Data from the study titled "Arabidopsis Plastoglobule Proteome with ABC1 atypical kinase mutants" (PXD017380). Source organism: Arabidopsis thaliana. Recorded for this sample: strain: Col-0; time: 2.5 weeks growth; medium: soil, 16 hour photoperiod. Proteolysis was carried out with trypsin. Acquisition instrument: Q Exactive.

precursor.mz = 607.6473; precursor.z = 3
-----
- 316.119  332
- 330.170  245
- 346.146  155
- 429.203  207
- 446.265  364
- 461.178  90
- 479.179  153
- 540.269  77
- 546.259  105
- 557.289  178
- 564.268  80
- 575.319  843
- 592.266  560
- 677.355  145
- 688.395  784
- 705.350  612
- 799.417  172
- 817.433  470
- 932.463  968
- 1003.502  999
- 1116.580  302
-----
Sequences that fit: {"LDFSEILADEIEADLK": 0.90}
Modifications: none
Matched intensity: 82%
Backbone bonds with an ion: 7 of 15
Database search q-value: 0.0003
From protein: Probable nucleolar protein 5-2 (NOP5-2, Q9MAB3)
Residues: 219-234
Protein's organism: Arabidopsis thaliana
Peak annotations:
316.119 → internal ADE
330.170 → internal SEI
429.203 → internal LADE
446.265 → y4+
479.179 → internal DFSE
564.268 → a5+
592.266 → b5+
677.355 → a6+
688.395 → y6+
705.350 → b6+
799.417 → y7-H2O+
817.433 → y7+
932.463 → y8+
1003.502 → y9+
1116.580 → y10+